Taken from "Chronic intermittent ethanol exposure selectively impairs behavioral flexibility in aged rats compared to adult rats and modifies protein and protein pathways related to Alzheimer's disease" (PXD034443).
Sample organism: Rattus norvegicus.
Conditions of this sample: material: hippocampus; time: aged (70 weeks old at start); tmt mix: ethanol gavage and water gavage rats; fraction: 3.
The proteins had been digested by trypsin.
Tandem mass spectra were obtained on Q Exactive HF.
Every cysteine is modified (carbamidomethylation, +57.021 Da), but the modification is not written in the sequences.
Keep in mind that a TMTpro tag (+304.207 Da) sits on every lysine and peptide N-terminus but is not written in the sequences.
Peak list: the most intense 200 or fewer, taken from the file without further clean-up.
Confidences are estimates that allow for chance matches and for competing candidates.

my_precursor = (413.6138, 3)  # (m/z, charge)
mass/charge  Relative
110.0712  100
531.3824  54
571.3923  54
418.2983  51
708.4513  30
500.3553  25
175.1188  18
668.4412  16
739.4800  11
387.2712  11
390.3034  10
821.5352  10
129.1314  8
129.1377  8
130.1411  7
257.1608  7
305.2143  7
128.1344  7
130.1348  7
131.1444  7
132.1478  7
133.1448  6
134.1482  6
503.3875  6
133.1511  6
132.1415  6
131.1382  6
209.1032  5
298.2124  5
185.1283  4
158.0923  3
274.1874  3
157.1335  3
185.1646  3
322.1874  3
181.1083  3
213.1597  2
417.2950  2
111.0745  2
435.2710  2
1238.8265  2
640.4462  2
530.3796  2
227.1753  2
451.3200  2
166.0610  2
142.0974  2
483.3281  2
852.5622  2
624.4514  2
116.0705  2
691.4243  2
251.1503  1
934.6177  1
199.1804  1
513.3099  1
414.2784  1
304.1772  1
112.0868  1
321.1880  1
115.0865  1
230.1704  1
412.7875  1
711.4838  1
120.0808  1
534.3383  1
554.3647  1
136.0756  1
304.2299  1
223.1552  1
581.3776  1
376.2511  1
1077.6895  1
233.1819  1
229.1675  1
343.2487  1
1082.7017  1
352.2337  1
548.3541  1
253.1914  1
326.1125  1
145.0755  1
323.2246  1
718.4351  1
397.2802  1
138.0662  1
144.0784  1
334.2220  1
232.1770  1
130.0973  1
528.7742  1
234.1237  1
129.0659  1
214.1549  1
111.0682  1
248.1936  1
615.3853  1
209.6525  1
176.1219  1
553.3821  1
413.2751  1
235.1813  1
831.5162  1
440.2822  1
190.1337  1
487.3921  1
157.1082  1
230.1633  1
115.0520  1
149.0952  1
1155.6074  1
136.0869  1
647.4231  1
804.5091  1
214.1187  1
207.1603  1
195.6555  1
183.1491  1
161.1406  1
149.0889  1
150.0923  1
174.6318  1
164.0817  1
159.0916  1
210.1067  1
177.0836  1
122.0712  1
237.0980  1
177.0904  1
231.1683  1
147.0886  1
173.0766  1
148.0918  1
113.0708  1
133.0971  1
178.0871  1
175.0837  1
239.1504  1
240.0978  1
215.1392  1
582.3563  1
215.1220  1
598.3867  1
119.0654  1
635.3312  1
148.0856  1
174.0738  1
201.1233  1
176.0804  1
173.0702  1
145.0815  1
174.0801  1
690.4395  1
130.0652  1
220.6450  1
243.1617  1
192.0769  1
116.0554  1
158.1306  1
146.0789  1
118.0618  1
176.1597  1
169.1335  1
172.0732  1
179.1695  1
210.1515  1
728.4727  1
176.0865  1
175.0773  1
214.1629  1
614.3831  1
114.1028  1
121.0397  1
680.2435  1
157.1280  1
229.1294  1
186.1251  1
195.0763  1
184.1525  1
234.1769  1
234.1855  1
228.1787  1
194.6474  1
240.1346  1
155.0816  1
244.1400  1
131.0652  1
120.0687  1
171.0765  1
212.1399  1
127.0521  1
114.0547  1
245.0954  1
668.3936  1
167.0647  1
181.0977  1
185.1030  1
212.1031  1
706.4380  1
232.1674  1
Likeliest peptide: LIHAILVR (0.99)
PTMs: only the fixed ones
Molecular formula: C52[13C]7H104N14[15N]2O12
Matched intensity: 90%
Peak assignments: 110.0712 -> imm. H | 111.0745 -> imm. H 13C | 112.0868 -> imm. R-NH3 | 128.1344 -> reporter ion | 129.1314 -> reporter ion | 129.1377 -> reporter ion | 130.1348 -> reporter ion | 130.1411 -> reporter ion | 131.1382 -> reporter ion | 131.1444 -> reporter ion | 132.1415 -> reporter ion | 132.1478 -> reporter ion | 133.1448 -> reporter ion | 133.1511 -> reporter ion | 134.1482 -> reporter ion | 157.1082 -> y1-H2O | 157.1335 -> int AI-CO | 158.0923 -> y1-NH3 | 175.1188 -> y1 | 176.1219 -> y1 13C | 181.1083 -> int HA-CO | 185.1283 -> int AI | 185.1646 -> int LV-CO | 199.1804 -> int IL-CO | 209.1032 -> int HA | 210.1067 -> int HA 13C | 213.1597 -> int LV | 214.1629 -> int LV 13C | 223.1552 -> int IH-CO | 227.1753 -> int IL | 228.1787 -> int IL 13C | 251.1503 -> int IH | 257.1608 -> y2-NH3 | 274.1874 -> y2 | 298.2124 -> int AIL | 305.2143 -> tag ion | 322.1874 -> int IHA | 387.2712 -> y3 | 390.3034 -> a1 | 397.2802 -> int AILV | 418.2983 -> b1 | 435.2710 -> int IHAI | 483.3281 -> b6^2+ | 500.3553 -> y4 | 503.3875 -> a2 | 531.3824 -> b2 | 554.3647 -> y5-NH3 | 571.3923 -> y5 | 640.4462 -> a3 | 668.4412 -> b3 | 691.4243 -> y6-NH3 | 708.4513 -> y6 | 711.4838 -> a4 | 739.4800 -> b4 | 804.5091 -> y7-NH3 | 821.5352 -> y7 | 852.5622 -> b5 | 1238.8265 -> precursor